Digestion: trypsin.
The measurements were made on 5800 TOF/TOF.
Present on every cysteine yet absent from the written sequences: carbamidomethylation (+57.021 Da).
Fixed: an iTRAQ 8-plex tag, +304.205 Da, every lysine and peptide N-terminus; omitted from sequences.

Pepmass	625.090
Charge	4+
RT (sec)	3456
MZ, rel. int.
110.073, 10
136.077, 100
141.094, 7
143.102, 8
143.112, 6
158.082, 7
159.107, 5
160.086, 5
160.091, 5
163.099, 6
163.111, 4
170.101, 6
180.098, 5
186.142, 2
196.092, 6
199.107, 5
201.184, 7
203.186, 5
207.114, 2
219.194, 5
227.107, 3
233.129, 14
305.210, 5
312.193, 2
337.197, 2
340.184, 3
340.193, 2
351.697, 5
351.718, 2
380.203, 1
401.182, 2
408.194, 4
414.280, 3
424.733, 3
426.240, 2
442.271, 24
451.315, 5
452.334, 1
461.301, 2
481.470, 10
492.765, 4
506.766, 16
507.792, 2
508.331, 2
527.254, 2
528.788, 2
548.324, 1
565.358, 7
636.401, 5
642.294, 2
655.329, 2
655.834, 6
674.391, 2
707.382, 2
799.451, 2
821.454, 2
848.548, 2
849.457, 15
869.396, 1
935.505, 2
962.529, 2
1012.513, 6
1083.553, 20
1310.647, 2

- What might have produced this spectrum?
  HPYFYAPELLYYANK, 99%

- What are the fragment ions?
    451.315 y1
  565.358 y2
  636.401 y3
  799.451 y4
  962.529 y5
  442.271 b1
  351.697 b3++
  849.457 b4
  1012.513 b5
  506.766 b5++
  1083.553 b6
  655.329 b8++
  548.324 y2-NH3
  414.280 a1
  674.391 a3
  340.184 internal PEL
  408.194 internal PYF
  642.294 internal PYFYA
  110.073 immonium H
  136.077 immonium Y
  305.210 intact tag

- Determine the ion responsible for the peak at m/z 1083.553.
  The m/z 1083.553 peak is b6, meaning the first 6 residues (HPYFYA), charge 1+.